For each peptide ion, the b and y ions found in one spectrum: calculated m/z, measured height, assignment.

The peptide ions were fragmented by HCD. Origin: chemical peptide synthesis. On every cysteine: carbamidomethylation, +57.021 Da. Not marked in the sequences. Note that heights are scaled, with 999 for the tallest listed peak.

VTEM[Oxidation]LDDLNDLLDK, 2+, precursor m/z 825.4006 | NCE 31
147.11;130 y1
201.12;280 b2
262.14;519 y2
330.17;150 b3
375.22;370 y3
477.20;280 b4
488.31;250 y4
603.33;210 y5
660.82;110 y11^2+
705.31;50 b6
717.38;370 y6
725.34;70 y12^2+
775.87;50 y13^2+
830.46;310 y7
945.49;420 y8
1060.52;999 y9
1173.60;719 y10
1320.64;240 y11
1449.68;150 y12

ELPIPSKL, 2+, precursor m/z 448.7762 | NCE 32
132.10;10 y1
222.64;10 y4^2+
243.13;60 b2
260.20;150 y2
327.71;80 y6^2+
347.23;80 y3
444.28;999 y4
557.37;60 y5
654.42;130 y6

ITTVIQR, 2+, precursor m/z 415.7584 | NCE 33
175.12;440 y1
215.14;150 b2
303.18;110 y2
416.26;579 y3
515.33;300 y4
616.38;999 y5
717.43;619 y6

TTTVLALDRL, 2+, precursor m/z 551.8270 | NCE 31
132.10;30 y1
203.10;490 b2
288.20;90 y2
304.15;70 b3
350.72;30 y6^2+
403.23;220 y3
516.30;320 b5
587.34;809 b6
700.42;999 b7
799.50;310 y7
900.55;519 y8

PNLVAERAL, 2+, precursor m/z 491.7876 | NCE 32
132.10;10 y1
212.10;999 b2
280.16;140 y5^2+
325.19;360 b3
359.24;100 y3
390.72;20 b7^2+
424.26;30 b4
426.24;20 b8^2+
488.28;120 y4
559.32;919 y5
658.39;679 y6
771.47;480 y7
851.47;20 b8
885.52;460 y8

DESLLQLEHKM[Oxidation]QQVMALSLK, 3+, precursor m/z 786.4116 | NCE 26
147.11;285 y1
245.08;428 b2
332.11;428 b3
715.39;428 y12^2+
779.91;285 y13^2+
836.45;571 y14^2+
900.48;856 y15^2+
957.02;999 y16^2+
1013.56;285 y17^2+
1057.08;856 y18^2+

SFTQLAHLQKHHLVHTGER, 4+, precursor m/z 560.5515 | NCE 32
175.12;180 y1
235.11;320 b2
300.15;100 y5^2+
336.16;50 b3
361.18;60 y3
462.23;160 y4
474.75;240 y8^2+
531.29;200 y13^3+
543.28;200 y9^2+
554.97;340 y14^3+
592.66;330 y15^3+
593.33;160 b15^3+
599.29;300 y5
607.33;100 y10^2+
635.35;90 y16^3+
646.35;50 b11^2+
669.03;999 y17^3+
671.36;120 y11^2+
698.36;330 y6
727.90;190 y12^2+
796.43;250 y13^2+
811.44;180 y7
831.95;180 y14^2+
888.49;300 y15^2+
889.48;160 b15^2+
948.50;150 y8

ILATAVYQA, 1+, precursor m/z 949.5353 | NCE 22
218.11;60 y2
298.21;20 b3
381.18;130 y3
399.26;50 b4
470.30;330 b5
480.25;120 y4
551.28;60 y5
569.37;999 b6
652.33;140 y6
723.37;100 y7
732.43;569 b7
860.49;549 b8

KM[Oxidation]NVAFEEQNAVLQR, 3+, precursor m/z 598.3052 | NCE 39
175.12;749 y1
245.13;20 b4^2+
276.14;80 b2
303.18;370 y2
390.18;100 b3
416.26;999 y3
418.70;10 b7^2+
479.26;60 y8^2+
489.25;320 b4
515.33;959 y4
560.29;579 b5
586.37;759 y5
689.33;10 b12^2+
700.41;879 y6
707.35;350 b6
828.47;270 y7
836.40;190 b7
957.51;150 y8
965.44;40 b8
1086.55;60 y9

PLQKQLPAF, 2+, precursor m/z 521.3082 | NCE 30
166.09;310 y1
211.14;380 b2
237.12;90 y2
334.18;999 y3
339.20;270 b3
354.72;80 b6^2+
403.25;190 b7^2+
438.77;410 b8^2+
447.26;130 y4
467.30;100 b4
472.78;40 y8^2+
575.32;20 y5
595.36;200 b5
703.41;180 y6
708.44;769 b6
831.47;400 y7
876.53;170 b8
944.56;200 y8

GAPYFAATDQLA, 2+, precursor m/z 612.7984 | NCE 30
129.07;50 b2
203.14;699 y2
226.12;440 b3
389.18;579 b4
536.25;569 b5
547.27;90 y5
607.29;999 b6
678.32;939 b7
779.37;370 b8
894.40;400 b9
1022.46;819 b10